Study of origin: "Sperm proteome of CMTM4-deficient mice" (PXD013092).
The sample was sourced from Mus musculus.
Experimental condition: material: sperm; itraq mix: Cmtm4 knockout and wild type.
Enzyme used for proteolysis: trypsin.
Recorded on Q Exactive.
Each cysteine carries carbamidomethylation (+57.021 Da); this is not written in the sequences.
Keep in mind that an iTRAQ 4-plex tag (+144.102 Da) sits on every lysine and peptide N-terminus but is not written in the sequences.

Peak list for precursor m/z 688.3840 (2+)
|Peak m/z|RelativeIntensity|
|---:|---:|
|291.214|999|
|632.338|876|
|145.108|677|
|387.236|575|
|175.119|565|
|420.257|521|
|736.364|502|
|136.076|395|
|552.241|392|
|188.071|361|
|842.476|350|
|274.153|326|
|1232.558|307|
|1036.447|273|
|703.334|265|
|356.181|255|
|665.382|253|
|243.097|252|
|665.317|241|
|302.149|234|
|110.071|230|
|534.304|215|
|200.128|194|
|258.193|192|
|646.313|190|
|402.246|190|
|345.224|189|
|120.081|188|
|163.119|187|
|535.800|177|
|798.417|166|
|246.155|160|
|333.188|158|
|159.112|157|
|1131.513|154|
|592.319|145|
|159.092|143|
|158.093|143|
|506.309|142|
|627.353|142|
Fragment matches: y(1) (291.214), y(2) (420.257), y(4) (632.338), y(6) (842.476), b(1) (258.193), b(2) (387.236), b(3) (534.304), y(2)-H2O (402.246), a(3) (506.309), imm F (120.081), intact tag (145.108)
First choice: IEFPLPDEK
ID confidence: probable, 90%
PTMs: only the fixed ones; Molecular formula: C59[13C]6H102N12[15N]2O18; Theoretical neutral mass: 1374.7639 Da; Mass error: -7.6 ppm; Intensity explained: 41%; Cleavages seen: 6 of 8; Protein: 26S proteasome regulatory subunit 4 (Psmc1, P62192); Organism: Mus musculus